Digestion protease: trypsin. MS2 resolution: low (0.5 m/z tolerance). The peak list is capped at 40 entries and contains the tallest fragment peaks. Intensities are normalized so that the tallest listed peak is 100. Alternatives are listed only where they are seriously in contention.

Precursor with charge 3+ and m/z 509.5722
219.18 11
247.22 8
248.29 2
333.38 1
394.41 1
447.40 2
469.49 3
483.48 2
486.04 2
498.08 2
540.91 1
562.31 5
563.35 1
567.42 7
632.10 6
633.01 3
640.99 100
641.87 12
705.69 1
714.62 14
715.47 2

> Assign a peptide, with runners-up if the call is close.
VFFYHDGVDNASR
Reliability: 99%

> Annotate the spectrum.
219.18 [a2], 247.22 [b2], 562.31 [y5], 563.35 [y5 13C], 567.42 [y10(2+)], 632.10 [y11-H2O(2+)], 640.99 [y11(2+)], 714.62 [y12(2+)]

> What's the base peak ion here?
The signal at m/z 640.99 corresponds to y11(2+), namely the last 11 residues (FYHDGVDNASR), charge 2+.